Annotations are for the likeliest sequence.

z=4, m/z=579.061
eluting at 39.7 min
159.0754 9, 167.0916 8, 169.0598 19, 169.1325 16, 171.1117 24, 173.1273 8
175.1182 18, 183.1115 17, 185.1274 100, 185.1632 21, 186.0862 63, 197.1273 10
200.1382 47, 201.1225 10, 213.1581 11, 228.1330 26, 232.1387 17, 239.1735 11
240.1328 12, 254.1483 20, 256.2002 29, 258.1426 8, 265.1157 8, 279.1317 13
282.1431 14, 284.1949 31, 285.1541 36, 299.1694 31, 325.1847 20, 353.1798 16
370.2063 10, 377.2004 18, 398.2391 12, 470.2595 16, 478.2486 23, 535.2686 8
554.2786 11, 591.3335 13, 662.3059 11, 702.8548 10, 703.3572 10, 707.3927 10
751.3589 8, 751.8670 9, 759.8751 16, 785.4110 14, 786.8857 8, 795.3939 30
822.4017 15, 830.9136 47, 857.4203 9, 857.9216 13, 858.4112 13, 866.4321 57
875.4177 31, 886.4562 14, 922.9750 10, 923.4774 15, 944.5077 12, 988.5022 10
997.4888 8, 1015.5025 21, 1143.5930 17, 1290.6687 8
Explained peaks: {"377.20": "y(3) +TEK", "478.25": "y(4) +T", "591.33": "y(5) +L", "785.41": "y(6) +H[Carbamidomethyl]", "886.46": "y(7) +T", "1015.50": "y(8) +E", "1143.59": "y(9) +K", "1290.67": "y(10) +F", "702.85": "y(11) 2+ +N", "759.88": "y(12) 2+ +N", "795.39": "y(13) 2+ +A", "830.91": "y(14) 2+ +A", "554.28": "y(14) 3+", "866.43": "y(15) 2+ +A", "922.98": "y(16) 2+ +L", "185.13": "b(2) +AL", "284.19": "b(3) +V", "258.14": "y(2)-H2O", "997.49": "y(8)-H2O", "751.36": "y(12)-NH3 2+", "786.89": "y(13)-NH3 2+", "822.40": "y(14)-NH3 2+", "857.42": "y(15)-H2O 2+", "857.92": "y(15)-NH3 2+", "256.20": "a(3)", "171.11": "VA internal", "185.16": "LV-CO internal", "186.09": "AN internal", "200.14": "NL-CO internal", "213.16": "LV internal", "228.13": "NL internal", "285.15": "VAN internal", "299.17": "ANL internal", "370.21": "ANLA internal", "398.24": "LVAN internal", "703.36": "y(11) 2+ 13C", "751.87": "y(12)-NH3 2+ 13C", "923.48": "y(16) 2+ 13C"}
Assignment: ALVANLAAANNFKETH[Carbamidomethyl]LTTEK
Confidence: fairly confident, 90%
Chemical formula: C101H165N29O33 | Matched intensity: 70% | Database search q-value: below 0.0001 | From protein: Adenosine kinase (PHATRDRAFT_51242, B7GCE4) | Position in protein: 132-152 | Precursor neutral mass: 2312.215 Da | Order not shown by the fragments: A1-L2, A4-N5, T19-K21

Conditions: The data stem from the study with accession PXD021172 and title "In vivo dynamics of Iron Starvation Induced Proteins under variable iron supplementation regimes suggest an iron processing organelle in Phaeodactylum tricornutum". Derived from Phaeodactylum tricornutum. The sample: material: cells. Digestion protease: trypsin. Data acquired on Q Exactive Plus.